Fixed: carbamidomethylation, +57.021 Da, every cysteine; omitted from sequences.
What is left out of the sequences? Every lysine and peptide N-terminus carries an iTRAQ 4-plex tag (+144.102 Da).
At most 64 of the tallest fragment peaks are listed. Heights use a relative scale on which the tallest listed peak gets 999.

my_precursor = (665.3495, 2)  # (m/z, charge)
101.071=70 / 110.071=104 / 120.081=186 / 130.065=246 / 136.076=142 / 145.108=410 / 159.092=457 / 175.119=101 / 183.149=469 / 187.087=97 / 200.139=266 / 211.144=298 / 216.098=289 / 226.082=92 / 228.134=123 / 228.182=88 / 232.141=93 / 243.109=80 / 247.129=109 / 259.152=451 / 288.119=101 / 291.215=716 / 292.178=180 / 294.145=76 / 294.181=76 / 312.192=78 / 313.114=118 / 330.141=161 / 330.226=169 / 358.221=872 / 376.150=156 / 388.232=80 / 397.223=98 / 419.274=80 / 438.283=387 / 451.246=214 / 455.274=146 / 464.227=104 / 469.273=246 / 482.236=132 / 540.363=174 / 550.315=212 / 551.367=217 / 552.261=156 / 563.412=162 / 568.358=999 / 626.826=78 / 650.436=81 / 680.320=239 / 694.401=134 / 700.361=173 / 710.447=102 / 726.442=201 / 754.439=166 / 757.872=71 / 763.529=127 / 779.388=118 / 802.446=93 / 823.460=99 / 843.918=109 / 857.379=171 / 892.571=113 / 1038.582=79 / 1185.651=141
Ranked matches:
- NVPLWSQNLD (prob. 99%)
Modifications: only the fixed ones | Protein's organism: Mus musculus | Precursor neutral mass: 1328.684 Da
Interpreted peaks: Q immonium = 101.07 | intact tag = 145.11 | W immonium = 159.09 | y2 = 247.13 | b1 = 259.15 | SQN internal = 330.14 | a2 = 330.23 | b2 = 358.22 | PLW internal = 397.22 | b3 = 455.27 | a4 = 540.36 | b4 = 568.36 | a5 = 726.44 | b5 = 754.44 | b6-H2O = 823.46

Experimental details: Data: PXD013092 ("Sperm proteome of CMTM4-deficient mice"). This sample is of Mus musculus origin. The digestion used trypsin. These spectra were measured on Q Exactive.